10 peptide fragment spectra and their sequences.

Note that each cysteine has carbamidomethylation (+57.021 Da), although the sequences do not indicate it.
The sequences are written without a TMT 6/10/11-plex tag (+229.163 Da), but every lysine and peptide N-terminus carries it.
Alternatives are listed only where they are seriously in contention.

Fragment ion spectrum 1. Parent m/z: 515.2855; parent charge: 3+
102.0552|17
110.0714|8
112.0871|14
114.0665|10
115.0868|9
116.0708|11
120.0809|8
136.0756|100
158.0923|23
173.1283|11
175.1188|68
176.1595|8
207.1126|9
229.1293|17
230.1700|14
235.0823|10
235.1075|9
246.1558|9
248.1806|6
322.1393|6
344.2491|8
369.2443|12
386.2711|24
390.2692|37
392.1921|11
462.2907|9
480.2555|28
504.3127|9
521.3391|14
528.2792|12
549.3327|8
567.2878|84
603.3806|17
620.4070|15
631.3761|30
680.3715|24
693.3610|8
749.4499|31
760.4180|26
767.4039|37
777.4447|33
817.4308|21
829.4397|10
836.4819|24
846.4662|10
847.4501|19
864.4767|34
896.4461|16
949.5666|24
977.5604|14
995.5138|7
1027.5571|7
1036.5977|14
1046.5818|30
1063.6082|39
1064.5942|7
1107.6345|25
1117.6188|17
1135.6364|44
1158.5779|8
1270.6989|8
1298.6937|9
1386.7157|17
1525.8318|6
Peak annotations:
175.12	y1 +R
246.16	y2 +A
480.26	y4 +AY
567.29	y5 +S
680.37	y6 +L
767.40	y7 +S
896.45	y8 +E
995.51	y9 +V
1158.58	y10 +Y
386.27	b1 +R
549.33	b2 +Y
777.44	b4 +VE
864.48	b5 +S
977.56	b6 +L
1064.59	b7 +S
1135.64	b8 +A
1298.69	b9 +Y
158.09	y1-NH3
229.13	y2-NH3
392.19	y3-NH3
631.38	b3-NH3
760.42	b4-NH3
846.47	b5-H2O
847.45	b5-NH3
1046.58	b7-H2O
1117.62	b8-H2O
521.34	a2
620.41	a3
749.45	a4
836.48	a5
949.57	a6
1036.60	a7
1107.63	a8
1270.70	a9
207.11	int(AY-CO)
235.11	int(AY)
322.14	int(SAY)
102.06	imm. E
112.09	imm. R-NH3
136.08	imm. Y
230.17	whole tag
Putative peptide: RYVESLSAYAR (0.99)
Mods: only the fixed ones | Theoretical neutral mass: 1542.8357 Da | Protein match: UvrABC system protein A (uvrA, P63382) | Position in protein: 54-64 | Neutral mass: 1542.835 Da | Residues the ladder does not order: none

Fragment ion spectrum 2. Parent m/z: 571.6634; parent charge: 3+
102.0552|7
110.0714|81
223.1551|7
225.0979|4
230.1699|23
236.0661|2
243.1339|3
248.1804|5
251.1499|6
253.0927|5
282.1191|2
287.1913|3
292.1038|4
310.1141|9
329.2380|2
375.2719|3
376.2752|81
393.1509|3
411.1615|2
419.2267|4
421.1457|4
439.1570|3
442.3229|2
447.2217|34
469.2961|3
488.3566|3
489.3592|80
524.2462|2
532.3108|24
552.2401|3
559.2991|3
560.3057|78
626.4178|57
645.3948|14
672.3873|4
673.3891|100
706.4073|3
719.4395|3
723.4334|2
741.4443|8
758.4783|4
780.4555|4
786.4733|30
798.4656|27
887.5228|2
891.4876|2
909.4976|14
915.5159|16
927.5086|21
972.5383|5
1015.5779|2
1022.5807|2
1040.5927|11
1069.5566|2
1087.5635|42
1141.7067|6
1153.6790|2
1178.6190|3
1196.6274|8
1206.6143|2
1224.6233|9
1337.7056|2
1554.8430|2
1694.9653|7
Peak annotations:
376.28	y1 +K
489.36	y2 +L
626.42	y3 +H
741.44	y4 +D
798.47	y5 +G
927.51	y6 +E
1040.59	y7 +I
1153.68	y8 +L
287.19	b1 +G
447.22	b2 +C
560.31	b3 +L
673.39	b4 +L
786.47	b5 +I
915.52	b6 +E
972.54	b7 +G
1087.56	b8 +D
1224.62	b9 +H
1337.71	b10 +L
723.43	y4-H2O
780.46	y5-H2O
909.50	y6-H2O
1022.58	y7-H2O
1069.56	b8-H2O
1206.61	b9-H2O
419.23	a2
532.31	a3
645.39	a4
758.48	a5
887.52	a6
1196.63	a9
223.16	int(HL-CO)
225.10	int(DH-CO)
243.13	int(IE)
251.15	int(HL)
253.09	int(DH)
310.11	int(GDH)
439.16	int(EGDH)
102.06	imm. E
110.07	imm. H
230.17	whole tag
Putative peptide: GCLLIEGDHLK (0.99)
Mods: only the fixed ones | Theoretical neutral mass: 1711.9697 Da | Neutral mass: 1711.968 Da | Residues the ladder does not order: none

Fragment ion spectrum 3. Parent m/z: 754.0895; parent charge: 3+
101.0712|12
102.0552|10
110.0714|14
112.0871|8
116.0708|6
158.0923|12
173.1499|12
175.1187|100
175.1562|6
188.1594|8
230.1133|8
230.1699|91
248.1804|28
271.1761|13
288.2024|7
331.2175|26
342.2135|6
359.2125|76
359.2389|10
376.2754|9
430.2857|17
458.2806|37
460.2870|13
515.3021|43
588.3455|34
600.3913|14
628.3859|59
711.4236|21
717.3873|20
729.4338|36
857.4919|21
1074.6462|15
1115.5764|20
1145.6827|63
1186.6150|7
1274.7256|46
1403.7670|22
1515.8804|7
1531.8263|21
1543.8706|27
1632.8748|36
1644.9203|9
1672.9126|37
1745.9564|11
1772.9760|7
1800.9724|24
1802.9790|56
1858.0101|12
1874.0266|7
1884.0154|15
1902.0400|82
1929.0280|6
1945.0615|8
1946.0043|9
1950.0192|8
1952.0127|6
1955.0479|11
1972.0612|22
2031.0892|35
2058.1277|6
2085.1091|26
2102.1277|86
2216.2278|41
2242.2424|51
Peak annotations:
175.12	y1 +R
288.20	y2 +L
359.24	y3 +A
460.29	y4 +T
588.35	y5 +Q
717.39	y6 +E
1074.65	y7 +K
1145.68	y8 +A
1274.73	y9 +E
1403.77	y10 +E
1531.83	y11 +Q
1632.87	y12 +T
1745.96	y13 +L
1802.98	y14 +G
359.21	b1 +E
458.28	b2 +V
515.30	b3 +G
628.39	b4 +L
729.43	b5 +T
857.49	b6 +Q
1115.58	b8 +EE
1186.62	b9 +A
1543.87	b10 +K
1672.91	b11 +E
1800.97	b12 +Q
158.09	y1-NH3
271.18	y2-NH3
342.21	y3-NH3
711.42	b5-H2O
1884.02	b13-H2O
1955.05	b14-H2O
331.22	a1
430.29	a2
600.39	a4
1515.88	a10
1644.92	a11
1772.98	a12
230.11	int(TQ)
101.07	imm. Q
102.06	imm. E
112.09	imm. R-NH3
230.17	whole tag
Putative peptide: EVGLTQEEAKEQTALR (0.99)
Mods: only the fixed ones | Theoretical neutral mass: 2259.2476 Da | Protein match: UPF0291 protein SAV1341 (SAV1341, P60074) | Position in protein: 20-35 | Neutral mass: 2259.247 Da | Residues the ladder does not order: none

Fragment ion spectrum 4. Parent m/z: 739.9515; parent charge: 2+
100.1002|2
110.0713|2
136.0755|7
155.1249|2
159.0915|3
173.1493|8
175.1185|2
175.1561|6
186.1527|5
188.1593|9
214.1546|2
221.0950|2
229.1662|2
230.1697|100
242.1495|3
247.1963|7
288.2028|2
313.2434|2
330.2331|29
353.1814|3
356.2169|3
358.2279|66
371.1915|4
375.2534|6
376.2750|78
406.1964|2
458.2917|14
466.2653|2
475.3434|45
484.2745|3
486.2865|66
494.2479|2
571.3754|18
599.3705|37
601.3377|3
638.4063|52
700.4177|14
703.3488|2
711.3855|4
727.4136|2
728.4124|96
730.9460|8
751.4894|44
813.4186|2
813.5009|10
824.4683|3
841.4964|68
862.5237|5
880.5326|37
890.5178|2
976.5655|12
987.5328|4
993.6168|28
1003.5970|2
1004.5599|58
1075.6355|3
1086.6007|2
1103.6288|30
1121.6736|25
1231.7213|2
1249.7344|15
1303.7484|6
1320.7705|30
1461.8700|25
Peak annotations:
376.28	y1 +K
475.34	y2 +V
638.41	y3 +Y
751.49	y4 +L
880.53	y5 +E
993.62	y6 +L
1121.67	y7 +Q
358.23	b1 +Q
486.29	b2 +Q
599.37	b3 +L
728.41	b4 +E
841.50	b5 +L
1004.56	b6 +Y
1103.63	b7 +V
862.52	y5-H2O
711.39	b4-NH3
824.47	b5-NH3
987.53	b6-NH3
1086.60	b7-NH3
330.23	a1
458.29	a2
571.38	a3
700.42	a4
813.50	a5
976.57	a6
1075.64	a7
730.95	parent-H2O^2+
214.15	int(QL-CO)
242.15	int(QL)
353.18	int(QLE-H2O)
356.22	int(LEL)
371.19	int(QLE)
406.20	int(ELY)
484.27	int(QLEL)
136.08	imm. Y
230.17	whole tag
Putative peptide: QQLELYVK (0.99)
Mods: only the fixed ones | Theoretical neutral mass: 1477.8910 Da | Neutral mass: 1477.888 Da | Residues the ladder does not order: none

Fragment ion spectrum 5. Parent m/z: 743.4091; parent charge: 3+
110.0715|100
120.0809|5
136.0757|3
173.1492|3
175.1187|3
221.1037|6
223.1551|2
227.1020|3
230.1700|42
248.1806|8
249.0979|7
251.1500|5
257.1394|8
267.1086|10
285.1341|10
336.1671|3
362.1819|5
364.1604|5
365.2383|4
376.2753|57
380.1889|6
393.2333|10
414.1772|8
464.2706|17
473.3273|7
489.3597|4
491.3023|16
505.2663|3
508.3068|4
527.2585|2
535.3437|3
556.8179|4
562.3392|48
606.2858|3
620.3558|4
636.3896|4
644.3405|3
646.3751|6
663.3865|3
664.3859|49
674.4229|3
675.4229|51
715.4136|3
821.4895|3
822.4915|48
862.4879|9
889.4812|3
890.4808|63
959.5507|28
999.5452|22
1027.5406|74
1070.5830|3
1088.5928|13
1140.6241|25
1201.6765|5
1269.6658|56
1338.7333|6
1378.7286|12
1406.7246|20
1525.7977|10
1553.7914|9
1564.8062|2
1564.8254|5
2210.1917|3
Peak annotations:
376.28	y1 +K
491.30	y2 +D
562.34	y3 +A
675.42	y4 +I
822.49	y5 +F
959.55	y6 +H
1088.59	y7 +E
1201.68	y8 +L
1338.73	y9 +H
1564.83	y11 +PE
393.23	b1 +Y
464.27	b2 +A
664.39	b4 +VT
890.48	b6 +PE
1027.54	b7 +H
1140.62	b8 +L
1269.67	b9 +E
1406.72	b10 +H
1553.79	b11 +F
1070.58	y7-H2O
646.38	b4-H2O
505.27	b7-H2O^2+
365.24	a1
535.34	a3
636.39	a4
862.49	a6
999.55	a7
1378.73	a10
1525.80	a11
223.16	int(HL-CO)
227.10	int(PE)
249.10	int(EH-H2O)
251.15	int(HL)
257.14	int(HF-CO)
267.11	int(EH)
285.13	int(HF)
364.16	int(PEH)
414.18	int(EHF)
527.26	int(LEHF)
606.29	int(PEHLE)
110.07	imm. H
120.08	imm. F
136.08	imm. Y
230.17	whole tag
Putative peptide: YAVTPEHLEHFIADK (0.99)
Mods: only the fixed ones | Theoretical neutral mass: 2227.2043 Da | Protein match: ATP-dependent helicase/deoxyribonuclease subunit B (addB, Q99VC4) | Position in protein: 133-147 | Neutral mass: 2227.205 Da | Residues the ladder does not order: V3-T4, P5-E6

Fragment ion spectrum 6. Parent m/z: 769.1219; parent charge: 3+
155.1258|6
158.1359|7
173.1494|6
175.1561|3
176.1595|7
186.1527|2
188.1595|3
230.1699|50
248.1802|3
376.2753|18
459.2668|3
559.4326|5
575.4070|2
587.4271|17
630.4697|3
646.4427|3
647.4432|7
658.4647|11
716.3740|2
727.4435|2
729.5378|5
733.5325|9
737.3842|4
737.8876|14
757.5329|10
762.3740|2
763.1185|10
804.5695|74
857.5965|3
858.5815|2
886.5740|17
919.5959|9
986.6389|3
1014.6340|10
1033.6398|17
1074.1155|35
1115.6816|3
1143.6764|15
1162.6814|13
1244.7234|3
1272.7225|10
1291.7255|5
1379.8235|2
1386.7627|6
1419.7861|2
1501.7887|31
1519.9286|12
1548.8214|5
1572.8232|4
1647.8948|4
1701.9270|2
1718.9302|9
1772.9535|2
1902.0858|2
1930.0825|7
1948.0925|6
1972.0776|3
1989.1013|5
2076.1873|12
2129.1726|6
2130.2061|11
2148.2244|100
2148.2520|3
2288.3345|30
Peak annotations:
376.28	y1 +K
733.53	y2 +K
804.57	y3 +A
919.60	y4 +D
1033.64	y5 +N
1162.68	y6 +E
1291.73	y7 +E
1419.79	y8 +Q
1548.82	y9 +E
1647.89	y10 +V
1718.93	y11 +A
587.43	b1 +K
658.46	b2 +A
757.53	b3 +V
886.57	b4 +E
1014.63	b5 +Q
1143.68	b6 +E
1272.72	b7 +E
1386.76	b8 +N
1501.79	b9 +D
1572.82	b10 +A
1930.08	b11 +K
559.43	a1
630.47	a2
729.54	a3
858.58	a4
986.64	a5
1115.68	a6
1244.72	a7
1902.09	a11
763.12	parent-H2O^3+
230.17	whole tag
Putative peptide: KAVEQEENDAKK (0.99)
Mods: only the fixed ones | Theoretical neutral mass: 2304.3461 Da | Protein match: Small ribosomal subunit protein bS1 (rpsA, Q99U14) | Position in protein: 173-184 | Neutral mass: 2304.344 Da | Residues the ladder does not order: none

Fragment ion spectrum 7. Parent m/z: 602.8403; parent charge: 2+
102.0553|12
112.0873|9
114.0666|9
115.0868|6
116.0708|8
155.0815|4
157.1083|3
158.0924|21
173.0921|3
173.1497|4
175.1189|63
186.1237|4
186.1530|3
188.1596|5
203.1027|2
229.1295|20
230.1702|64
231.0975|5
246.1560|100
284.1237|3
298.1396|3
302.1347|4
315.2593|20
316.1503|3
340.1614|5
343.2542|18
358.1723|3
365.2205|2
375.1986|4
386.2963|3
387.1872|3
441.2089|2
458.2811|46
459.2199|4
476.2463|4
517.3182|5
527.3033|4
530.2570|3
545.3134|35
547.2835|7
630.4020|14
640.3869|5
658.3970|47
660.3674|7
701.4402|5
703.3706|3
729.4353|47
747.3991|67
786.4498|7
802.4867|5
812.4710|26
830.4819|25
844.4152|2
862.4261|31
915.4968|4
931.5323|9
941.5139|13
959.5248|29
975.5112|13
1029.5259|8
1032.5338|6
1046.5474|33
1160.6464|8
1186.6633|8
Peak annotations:
175.12	y1 +R
246.16	y2 +A
375.20	y3 +E
476.25	y4 +T
547.28	y5 +A
660.37	y6 +L
747.40	y7 +S
862.43	y8 +D
343.25	b1 +I
458.28	b2 +D
545.31	b3 +S
658.40	b4 +L
729.44	b5 +A
830.48	b6 +T
959.52	b7 +E
157.11	y1-H2O
158.09	y1-NH3
229.13	y2-NH3
358.17	y3-NH3
459.22	y4-NH3
530.26	y5-NH3
844.42	y8-H2O
527.30	b3-H2O
640.39	b4-H2O
812.47	b6-H2O
941.51	b7-H2O
315.26	a1
517.32	a3
630.40	a4
701.44	a5
802.49	a6
931.53	a7
155.08	int(AT-H2O)
173.09	int(AT)
203.10	int(TE-CO)
231.10	int(TE)
284.12	int(ATE-H2O)
298.14	int(DSL-H2O)
302.13	int(ATE)
316.15	int(DSL)
387.19	int(DSLA)
102.06	imm. E
112.09	imm. R-NH3
230.17	whole tag
Putative peptide: IDSLATEAR (0.99)
Mods: only the fixed ones | Theoretical neutral mass: 1203.6662 Da | Protein match: tRNA uridine 5-carboxymethylaminomethyl modification enzyme MnmG (mnmG, P64229) | Position in protein: 575-583 | Neutral mass: 1203.666 Da | Residues the ladder does not order: none

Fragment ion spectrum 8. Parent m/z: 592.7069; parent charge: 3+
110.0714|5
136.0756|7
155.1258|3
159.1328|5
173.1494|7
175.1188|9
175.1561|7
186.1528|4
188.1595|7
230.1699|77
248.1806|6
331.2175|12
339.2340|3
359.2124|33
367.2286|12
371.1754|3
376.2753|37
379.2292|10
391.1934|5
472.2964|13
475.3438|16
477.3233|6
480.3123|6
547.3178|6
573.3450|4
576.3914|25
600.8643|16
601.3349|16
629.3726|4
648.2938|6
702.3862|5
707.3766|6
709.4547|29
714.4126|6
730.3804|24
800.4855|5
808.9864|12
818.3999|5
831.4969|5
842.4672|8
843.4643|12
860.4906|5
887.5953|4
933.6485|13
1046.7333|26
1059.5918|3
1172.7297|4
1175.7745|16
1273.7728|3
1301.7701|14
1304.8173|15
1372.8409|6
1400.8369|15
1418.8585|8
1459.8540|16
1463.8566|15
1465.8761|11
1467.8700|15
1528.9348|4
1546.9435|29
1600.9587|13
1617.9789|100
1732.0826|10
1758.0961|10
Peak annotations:
376.28	y1 +K
475.34	y2 +V
576.39	y3 +T
933.65	y4 +K
1046.73	y5 +L
1175.77	y6 +E
1304.82	y7 +E
709.45	y8^2+ +L
359.21	b1 +E
472.30	b2 +L
601.33	b3 +E
730.38	b4 +E
843.46	b5 +L
600.86	b6^2+ +K
1301.77	b7 +T
1400.84	b8 +V
331.22	a1
573.35	a3
702.39	a4
1273.77	a7
1372.84	a8
230.17	whole tag
Putative peptide: ELEELKTVK (0.99)
Mods: only the fixed ones | Theoretical neutral mass: 1775.1013 Da | Protein match: Transcription elongation factor GreA (greA, P64283) | Position in protein: 20-28 | Neutral mass: 1775.099 Da | Residues the ladder does not order: none

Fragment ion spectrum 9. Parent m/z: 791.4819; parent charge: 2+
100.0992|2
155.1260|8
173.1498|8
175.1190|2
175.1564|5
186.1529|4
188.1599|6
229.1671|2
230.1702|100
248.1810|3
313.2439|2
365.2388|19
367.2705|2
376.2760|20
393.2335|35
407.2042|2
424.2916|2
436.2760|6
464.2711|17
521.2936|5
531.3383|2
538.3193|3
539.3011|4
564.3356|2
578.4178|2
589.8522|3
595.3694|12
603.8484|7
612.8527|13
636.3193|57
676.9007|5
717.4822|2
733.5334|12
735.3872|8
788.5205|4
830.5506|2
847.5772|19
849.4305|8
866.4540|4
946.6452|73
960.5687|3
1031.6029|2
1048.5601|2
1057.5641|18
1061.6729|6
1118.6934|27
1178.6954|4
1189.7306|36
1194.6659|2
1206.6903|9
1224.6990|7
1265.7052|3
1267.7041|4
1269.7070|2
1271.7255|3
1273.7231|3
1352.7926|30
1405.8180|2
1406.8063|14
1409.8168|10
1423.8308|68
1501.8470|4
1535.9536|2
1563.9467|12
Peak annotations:
376.28	y1 +K
733.53	y2 +K
847.58	y3 +N
946.65	y4 +V
1061.67	y5 +D
531.34	y5^2+
1118.69	y6 +G
1189.73	y7 +A
595.37	y7^2+
393.23	b1 +Y
464.27	b2 +A
521.29	b3 +G
636.32	b4 +D
735.39	b5 +V
849.43	b6 +N
1206.69	b7 +K
603.85	b7^2+
830.55	y3-NH3
365.24	a1
436.28	a2
1178.70	a7
230.17	whole tag
Putative peptide: YAGDVNKK (0.99)
Mods: only the fixed ones | Theoretical neutral mass: 1580.9495 Da | Neutral mass: 1580.949 Da | Residues the ladder does not order: none

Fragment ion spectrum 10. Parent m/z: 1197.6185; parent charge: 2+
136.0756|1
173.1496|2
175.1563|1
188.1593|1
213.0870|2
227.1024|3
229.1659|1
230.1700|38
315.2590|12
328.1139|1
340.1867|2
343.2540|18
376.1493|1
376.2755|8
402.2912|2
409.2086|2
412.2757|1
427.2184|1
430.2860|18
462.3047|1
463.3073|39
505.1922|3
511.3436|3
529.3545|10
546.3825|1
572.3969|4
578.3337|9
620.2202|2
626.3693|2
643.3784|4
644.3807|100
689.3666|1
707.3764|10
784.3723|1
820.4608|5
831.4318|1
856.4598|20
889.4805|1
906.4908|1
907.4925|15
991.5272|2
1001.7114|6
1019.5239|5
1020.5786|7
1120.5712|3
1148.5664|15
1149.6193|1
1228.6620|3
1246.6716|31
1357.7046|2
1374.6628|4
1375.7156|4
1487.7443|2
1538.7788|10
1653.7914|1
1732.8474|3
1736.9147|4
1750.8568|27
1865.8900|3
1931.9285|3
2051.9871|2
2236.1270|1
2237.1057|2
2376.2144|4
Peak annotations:
376.28	y1 +K
463.31	y2 +S
578.33	y3 +D
707.38	y4 +E
820.46	y5 +I
907.49	y6 +S
1020.58	y7 +I
1149.62	y8 +E
1246.67	y9 +P
1375.72	y10 +E
1538.78	y11 +Y
1653.79	y12 +D
1750.86	y13 +P
1865.89	y14 +D
2051.99	y16 +SV
343.25	b1 +I
430.29	b2 +S
529.35	b3 +V
644.38	b4 +D
856.46	b6 +PD
1019.52	b7 +Y
1148.57	b8 +E
1374.66	b10 +PE
1487.74	b11 +I
1931.93	b15
689.37	y4-H2O
889.48	y6-H2O
1228.66	y9-H2O
1357.70	y10-H2O
1732.85	y13-H2O
412.28	b2-H2O
511.34	b3-H2O
626.37	b4-H2O
315.26	a1
402.29	a2
991.53	a7
1120.57	a8
213.09	int(DP)
227.10	int(EP)
328.11	int(DPD)
340.19	int(PEI)
376.15	int(PDY)
427.22	int(PEIS)
505.19	int(PDYE)
136.08	imm. Y
230.17	whole tag
Putative peptide: ISVDPDYEPEISIEDSK (0.99)
Mods: only the fixed ones | Theoretical neutral mass: 2393.2255 Da | Neutral mass: 2393.222 Da | Residues the ladder does not order: none

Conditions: Organism: Staphylococcus aureus. Cells or lysate treated with ticagrelor doses, heated across a temperature range; soluble protein collected, processed by modified SP3, trypsin-digested, TMT-labelled, analysed by shotgun LC-MS/MS on a Q Exactive Orbitrap. Digested with trypsin. The peptides were measured on Q Exactive.